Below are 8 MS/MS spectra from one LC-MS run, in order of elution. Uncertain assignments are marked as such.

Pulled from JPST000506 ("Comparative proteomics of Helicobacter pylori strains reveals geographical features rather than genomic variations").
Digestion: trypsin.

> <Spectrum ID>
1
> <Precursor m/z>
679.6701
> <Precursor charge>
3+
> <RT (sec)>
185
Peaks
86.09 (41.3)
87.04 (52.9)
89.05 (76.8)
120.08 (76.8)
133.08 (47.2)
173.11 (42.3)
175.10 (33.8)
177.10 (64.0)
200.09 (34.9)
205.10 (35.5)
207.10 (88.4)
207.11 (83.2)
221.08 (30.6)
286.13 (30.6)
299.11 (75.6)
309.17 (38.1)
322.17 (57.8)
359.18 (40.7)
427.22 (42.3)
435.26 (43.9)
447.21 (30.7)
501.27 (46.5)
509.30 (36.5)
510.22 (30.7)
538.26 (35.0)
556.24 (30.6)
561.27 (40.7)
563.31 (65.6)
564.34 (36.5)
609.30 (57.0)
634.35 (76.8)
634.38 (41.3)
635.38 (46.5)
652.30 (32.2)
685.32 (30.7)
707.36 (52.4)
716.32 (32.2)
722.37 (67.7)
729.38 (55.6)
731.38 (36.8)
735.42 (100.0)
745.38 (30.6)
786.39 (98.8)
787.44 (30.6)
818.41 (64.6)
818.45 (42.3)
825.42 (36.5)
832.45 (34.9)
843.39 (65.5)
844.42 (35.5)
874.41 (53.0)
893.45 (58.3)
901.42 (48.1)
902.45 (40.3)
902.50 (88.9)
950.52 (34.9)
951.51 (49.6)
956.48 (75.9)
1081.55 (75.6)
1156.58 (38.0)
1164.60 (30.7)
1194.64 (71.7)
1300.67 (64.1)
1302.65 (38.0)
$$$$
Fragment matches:
- 435.26: y3 +LFR
- 634.38: y5 +AQ
- 735.42: y6 +T
- 950.52: y8 +SQ
- 1081.55: y9 +M
- 1194.64: y10 +L
- 843.39: b7
- 956.48: b8 +L
- 1302.65: b11 +MSQ
- 309.17: y5-NH3^2
- 1156.58: b10-H2O
Assignment: [+57.0215]-SFTEIHALMSQTAQLFR
Confidence: long shot, 25%
Other contenders: SFTEIH[+57.0215]ALMSQTAQLFR (long shot, 5%); SFTEIH[+57.0215]ALMSQTAQIFR (long shot, 5%)

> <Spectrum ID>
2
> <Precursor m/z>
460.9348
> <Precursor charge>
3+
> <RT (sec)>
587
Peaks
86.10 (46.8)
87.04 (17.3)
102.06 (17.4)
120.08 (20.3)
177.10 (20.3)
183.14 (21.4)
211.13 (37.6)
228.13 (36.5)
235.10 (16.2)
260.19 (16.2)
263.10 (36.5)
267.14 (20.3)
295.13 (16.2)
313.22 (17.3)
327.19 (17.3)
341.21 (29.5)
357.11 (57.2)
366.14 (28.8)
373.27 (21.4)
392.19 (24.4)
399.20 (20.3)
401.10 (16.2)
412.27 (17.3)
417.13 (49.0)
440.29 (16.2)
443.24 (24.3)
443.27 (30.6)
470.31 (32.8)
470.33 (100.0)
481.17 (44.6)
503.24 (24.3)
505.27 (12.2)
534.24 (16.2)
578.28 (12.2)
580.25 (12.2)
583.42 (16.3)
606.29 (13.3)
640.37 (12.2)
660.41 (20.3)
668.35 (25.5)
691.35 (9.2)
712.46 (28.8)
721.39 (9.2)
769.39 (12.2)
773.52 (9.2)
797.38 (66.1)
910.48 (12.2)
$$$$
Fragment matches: nothing assigned
Assignment: no reliable match

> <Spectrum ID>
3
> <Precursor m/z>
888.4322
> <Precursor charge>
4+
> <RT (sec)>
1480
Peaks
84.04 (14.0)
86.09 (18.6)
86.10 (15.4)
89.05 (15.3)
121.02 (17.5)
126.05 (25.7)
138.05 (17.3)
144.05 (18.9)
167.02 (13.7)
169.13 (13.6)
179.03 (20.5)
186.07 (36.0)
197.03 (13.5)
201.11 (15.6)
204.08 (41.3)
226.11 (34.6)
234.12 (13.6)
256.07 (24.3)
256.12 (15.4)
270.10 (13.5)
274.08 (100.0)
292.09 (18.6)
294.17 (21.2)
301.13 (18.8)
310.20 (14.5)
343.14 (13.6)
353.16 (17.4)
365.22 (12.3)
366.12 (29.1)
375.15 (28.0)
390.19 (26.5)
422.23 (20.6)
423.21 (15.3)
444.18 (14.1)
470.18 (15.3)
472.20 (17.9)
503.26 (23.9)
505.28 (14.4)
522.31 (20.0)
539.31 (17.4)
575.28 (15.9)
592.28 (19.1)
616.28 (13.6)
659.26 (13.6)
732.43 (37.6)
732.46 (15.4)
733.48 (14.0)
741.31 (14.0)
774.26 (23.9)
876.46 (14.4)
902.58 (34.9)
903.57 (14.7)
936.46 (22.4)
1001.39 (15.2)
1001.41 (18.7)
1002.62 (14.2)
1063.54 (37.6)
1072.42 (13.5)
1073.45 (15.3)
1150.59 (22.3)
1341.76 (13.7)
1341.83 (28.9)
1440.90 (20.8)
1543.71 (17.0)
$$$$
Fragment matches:
- 390.19: y4
- 1063.54: y10
- 1150.59: y11 +S
- 301.13: b2 +YH
- 774.26: b7
- 444.18: b8^2 +L
- 1001.39: b9 +N
- 1072.42: b10 +A
- 86.10: L/I immonium
Assignment: YHGN[+0.9840]GEDLNALISSDNLVPYNISGQDLFLGADK
Confidence: toss-up, 55%
Other contenders: none close

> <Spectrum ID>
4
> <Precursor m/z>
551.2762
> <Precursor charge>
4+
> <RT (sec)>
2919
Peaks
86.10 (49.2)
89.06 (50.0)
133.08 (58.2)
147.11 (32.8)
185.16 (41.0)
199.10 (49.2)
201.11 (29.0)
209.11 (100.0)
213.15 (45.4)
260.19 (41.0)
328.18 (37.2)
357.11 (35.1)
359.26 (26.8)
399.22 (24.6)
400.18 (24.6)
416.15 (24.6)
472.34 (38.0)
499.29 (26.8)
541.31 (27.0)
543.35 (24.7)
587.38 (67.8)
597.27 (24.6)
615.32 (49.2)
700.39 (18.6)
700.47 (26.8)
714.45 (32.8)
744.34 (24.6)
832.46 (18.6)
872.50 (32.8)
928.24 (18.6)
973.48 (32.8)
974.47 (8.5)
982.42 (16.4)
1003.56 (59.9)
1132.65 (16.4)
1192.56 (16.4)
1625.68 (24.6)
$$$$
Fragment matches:
- 472.34: y4
- 587.38: y5 +D
- 700.47: y6 +L
- 872.50: y8 +N[+0.9840]G
- 1003.56: y9 +M
- 615.32: y11^2 +PE
- 973.48: b8
- 399.22: int(GLDL)
- 86.10: L/I immonium
Assignment: VLITDWNMPEMN[+0.9840]GLDLVIK
Confidence: likely, 80%
Other contenders: none close

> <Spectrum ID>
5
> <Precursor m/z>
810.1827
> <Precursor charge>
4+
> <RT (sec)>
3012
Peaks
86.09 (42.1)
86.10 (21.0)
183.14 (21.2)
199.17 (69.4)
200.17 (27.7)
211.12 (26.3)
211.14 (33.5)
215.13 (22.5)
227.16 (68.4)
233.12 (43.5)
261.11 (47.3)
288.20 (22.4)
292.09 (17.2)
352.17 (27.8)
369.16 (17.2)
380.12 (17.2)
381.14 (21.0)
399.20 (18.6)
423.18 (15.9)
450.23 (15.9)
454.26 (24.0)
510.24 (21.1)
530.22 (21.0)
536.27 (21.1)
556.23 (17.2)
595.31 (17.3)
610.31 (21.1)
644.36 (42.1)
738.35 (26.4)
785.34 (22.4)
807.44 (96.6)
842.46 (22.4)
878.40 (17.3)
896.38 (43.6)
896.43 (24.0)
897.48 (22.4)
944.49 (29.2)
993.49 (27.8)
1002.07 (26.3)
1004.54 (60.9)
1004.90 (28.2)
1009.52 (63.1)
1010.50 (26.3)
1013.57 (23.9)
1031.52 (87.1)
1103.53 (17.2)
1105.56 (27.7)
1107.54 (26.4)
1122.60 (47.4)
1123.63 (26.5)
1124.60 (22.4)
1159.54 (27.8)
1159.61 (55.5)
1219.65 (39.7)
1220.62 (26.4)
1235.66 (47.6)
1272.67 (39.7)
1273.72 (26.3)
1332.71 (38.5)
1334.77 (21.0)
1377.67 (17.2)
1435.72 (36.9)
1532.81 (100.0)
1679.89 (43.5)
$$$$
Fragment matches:
- 288.20: y2 +LR
- 644.36: y5 +QEV
- 807.44: y6 +Y
- 944.49: y7 +H
- 1031.52: y8 +S
- 1272.67: y10 +IQ
- 1435.72: y11 +Y
- 1532.81: y12 +P
- 1004.54: y26^3
- 1122.60: b11
- 1235.66: b12 +L
- 1332.71: b13 +P
- 1105.56: b11-NH3
Assignment: ILLTGN[+0.9840]SHGVELPLIFPYIQSHYQEVLR
Confidence: likely, 65%
Other contenders: ILLTGNSHGVELPLIFPYIQSHYQEVLR via the M+1 peak (long shot, 5%)
The 1 Da shift has two readings: isotope or deamidation.

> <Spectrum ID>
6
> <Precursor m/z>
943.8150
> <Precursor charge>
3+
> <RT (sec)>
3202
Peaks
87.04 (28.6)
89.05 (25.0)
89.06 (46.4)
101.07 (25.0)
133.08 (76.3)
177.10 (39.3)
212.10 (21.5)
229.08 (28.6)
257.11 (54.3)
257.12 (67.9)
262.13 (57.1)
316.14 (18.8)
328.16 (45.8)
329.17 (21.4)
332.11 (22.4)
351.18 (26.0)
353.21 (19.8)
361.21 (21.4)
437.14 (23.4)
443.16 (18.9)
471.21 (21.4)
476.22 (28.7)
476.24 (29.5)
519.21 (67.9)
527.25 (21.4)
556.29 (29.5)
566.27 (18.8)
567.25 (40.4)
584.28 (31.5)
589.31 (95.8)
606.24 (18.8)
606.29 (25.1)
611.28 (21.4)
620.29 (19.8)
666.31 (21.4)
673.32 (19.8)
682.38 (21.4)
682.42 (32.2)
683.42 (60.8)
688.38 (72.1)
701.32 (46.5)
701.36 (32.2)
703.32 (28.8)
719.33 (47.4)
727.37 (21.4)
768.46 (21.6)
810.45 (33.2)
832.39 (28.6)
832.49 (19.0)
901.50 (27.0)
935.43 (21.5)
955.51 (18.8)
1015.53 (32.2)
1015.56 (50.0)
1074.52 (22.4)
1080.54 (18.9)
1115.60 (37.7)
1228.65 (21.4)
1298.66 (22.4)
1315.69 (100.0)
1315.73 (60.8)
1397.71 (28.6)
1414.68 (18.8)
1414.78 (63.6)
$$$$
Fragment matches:
- 361.21: y3 +VDK
- 476.24: y4 +D
- 688.38: y6 +VL
- 901.50: y8 +NV
- 1015.53: y9 +N
- 1228.65: y11 +NV
- 1315.69: y12 +S
- 1414.78: y13 +V
- 519.21: b4
- 606.24: b5 +S
- 719.33: b6 +L
- 1074.52: b10
- 1298.66: y12-NH3
- 1397.71: y13-NH3
- 701.32: b6-H2O
- 328.16: int(NVN)
Assignment: [+57.0215]-AQFDSLIGNANNLVSNVNNVVLDVDK
Confidence: toss-up, 40%
Other contenders: none close

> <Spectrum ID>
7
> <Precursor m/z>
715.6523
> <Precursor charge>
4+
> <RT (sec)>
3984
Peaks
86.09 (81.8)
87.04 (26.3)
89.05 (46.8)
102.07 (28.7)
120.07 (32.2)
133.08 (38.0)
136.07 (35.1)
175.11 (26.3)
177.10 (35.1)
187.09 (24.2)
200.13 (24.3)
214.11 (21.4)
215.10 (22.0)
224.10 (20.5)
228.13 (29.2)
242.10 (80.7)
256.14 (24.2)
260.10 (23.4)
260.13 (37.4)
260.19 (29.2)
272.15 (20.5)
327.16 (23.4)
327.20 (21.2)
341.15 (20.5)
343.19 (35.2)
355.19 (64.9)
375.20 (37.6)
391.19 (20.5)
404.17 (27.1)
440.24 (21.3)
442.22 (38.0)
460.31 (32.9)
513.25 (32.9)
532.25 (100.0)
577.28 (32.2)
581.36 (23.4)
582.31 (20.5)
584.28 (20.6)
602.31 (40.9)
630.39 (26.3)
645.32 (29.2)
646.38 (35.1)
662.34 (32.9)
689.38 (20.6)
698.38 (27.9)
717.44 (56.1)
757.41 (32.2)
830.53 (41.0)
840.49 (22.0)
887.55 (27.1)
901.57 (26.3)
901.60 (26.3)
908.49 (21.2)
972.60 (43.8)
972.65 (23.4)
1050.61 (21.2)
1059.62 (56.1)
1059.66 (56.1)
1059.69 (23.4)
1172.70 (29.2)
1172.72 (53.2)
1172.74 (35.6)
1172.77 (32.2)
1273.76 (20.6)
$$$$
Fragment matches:
- 646.38: y6
- 577.28: b5
- 757.41: y7-NH3
- 86.09: L/I immonium
Assignment: MAFNLIVKPLIEPSAAIYLQGLTDLK via the M+1 peak
Confidence: toss-up, 45%
Other contenders: none close

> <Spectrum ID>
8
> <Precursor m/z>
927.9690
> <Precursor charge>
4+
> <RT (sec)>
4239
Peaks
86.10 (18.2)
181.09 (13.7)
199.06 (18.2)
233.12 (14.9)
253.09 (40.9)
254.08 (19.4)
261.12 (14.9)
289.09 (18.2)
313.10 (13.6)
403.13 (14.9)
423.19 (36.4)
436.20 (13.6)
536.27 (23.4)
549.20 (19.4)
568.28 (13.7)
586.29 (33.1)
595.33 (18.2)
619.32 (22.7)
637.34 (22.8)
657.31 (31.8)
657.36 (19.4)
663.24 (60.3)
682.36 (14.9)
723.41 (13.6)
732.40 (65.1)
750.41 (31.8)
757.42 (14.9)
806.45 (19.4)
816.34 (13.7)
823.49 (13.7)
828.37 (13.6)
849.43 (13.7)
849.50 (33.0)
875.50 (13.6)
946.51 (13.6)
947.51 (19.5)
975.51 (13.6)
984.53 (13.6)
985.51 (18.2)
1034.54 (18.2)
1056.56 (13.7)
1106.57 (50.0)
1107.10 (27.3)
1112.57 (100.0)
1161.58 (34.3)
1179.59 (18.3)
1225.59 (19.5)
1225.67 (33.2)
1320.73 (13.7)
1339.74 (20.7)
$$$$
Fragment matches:
- 586.29: y5
- 984.53: y9
- 1112.57: y11 +GA
- 1225.67: y12 +L
- 253.09: b2 +DH
- 536.27: b5 +GLL
- 637.34: b6 +T
- 750.41: b7 +I
- 849.50: b8 +V
- 1179.59: b11 +DNT
- 1106.57: b30^3
- 568.28: y5-H2O
- 1320.73: y13-H2O
- 619.32: b6-H2O
- 732.40: b7-H2O
- 946.51: b9-H2O
- 1161.58: b11-H2O
- 86.10: L/I immonium
Assignment: DHGLLTIVDNTFATPYC[+57.0215]QNPLLLGADIVAH[+57.0215]SGTK
Confidence: long shot, 35%
Other contenders: none close